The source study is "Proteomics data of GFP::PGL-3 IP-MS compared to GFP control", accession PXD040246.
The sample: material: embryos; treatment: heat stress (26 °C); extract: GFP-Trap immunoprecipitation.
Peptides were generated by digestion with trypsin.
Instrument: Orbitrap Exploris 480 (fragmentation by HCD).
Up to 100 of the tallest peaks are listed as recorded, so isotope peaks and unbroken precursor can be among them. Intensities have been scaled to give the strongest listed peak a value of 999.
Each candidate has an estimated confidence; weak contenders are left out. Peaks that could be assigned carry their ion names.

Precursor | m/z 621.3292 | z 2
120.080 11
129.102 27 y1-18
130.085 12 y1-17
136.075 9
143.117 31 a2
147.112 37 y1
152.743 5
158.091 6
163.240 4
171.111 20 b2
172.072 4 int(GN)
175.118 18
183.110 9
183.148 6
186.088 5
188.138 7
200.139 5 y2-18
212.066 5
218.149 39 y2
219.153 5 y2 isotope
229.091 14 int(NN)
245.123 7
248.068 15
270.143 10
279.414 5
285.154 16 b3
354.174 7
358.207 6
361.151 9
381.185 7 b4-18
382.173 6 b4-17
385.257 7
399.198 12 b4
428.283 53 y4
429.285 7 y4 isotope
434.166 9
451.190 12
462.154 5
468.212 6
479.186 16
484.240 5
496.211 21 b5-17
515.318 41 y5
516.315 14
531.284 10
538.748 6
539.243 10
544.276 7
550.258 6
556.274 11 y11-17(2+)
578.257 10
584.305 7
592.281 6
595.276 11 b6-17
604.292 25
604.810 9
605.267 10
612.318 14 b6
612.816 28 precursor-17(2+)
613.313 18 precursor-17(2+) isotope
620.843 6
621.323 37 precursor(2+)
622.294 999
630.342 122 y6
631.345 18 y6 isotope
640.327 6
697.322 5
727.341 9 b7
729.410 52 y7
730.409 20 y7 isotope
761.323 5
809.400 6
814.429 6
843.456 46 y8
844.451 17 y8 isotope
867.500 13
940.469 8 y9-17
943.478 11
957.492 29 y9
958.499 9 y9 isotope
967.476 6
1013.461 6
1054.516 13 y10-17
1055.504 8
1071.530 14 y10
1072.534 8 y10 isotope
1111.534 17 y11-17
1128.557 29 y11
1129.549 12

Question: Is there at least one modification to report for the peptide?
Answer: None to report.

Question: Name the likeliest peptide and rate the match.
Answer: LGNNNVDSPLAK
Est. probability: 99%